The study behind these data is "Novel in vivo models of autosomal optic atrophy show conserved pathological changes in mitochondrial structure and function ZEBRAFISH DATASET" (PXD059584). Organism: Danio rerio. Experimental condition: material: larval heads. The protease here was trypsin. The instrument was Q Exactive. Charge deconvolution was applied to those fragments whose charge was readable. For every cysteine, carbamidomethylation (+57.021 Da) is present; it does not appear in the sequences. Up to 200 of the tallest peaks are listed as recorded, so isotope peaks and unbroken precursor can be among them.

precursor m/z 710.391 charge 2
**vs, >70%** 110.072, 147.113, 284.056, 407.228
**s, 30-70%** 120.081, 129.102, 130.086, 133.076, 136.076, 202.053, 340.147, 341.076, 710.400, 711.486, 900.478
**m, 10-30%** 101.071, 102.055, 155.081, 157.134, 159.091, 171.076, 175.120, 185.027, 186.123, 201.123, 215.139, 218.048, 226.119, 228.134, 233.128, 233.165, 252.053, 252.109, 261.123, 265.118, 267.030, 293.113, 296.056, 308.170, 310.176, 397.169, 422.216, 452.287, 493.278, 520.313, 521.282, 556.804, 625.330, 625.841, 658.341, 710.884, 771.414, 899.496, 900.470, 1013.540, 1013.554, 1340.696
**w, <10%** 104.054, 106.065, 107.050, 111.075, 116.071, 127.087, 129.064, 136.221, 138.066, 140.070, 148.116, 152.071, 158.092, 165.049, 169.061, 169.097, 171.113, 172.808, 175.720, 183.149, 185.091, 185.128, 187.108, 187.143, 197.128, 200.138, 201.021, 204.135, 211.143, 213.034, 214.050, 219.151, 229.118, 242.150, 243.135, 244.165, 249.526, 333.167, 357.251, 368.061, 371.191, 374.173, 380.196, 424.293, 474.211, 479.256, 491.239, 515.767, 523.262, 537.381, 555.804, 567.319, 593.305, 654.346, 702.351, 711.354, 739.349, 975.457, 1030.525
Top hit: LGHNVHLELPYK, probability 0.99
Mods: none
Monoisotopic mass: 1418.7670 Da
Matched intensity: 37%
Bonds covered: 10 of 11
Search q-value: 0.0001
Species: Danio rerio
Order not fixed by the main ion series: L1-G2
Labelled peaks: 110.072: imm H; 407.228: y3; 147.113: y1; 129.102: y1-H2O; 136.076: imm Y; 130.086: y1-NH3; 308.170: b3; 900.470: b8; 422.216: b4; 310.176: y2; 520.313: y4; 102.055: imm E; 493.278: int(HLEL); 658.341: b6; 1013.554: b9; 625.330: y10(2+); 521.282: b5; 556.804: y9(2+); 771.414: b7; 899.496: y7; 555.804: b10(2+); 171.113: b2; 148.116: y1 isotope; 111.075: imm H isotope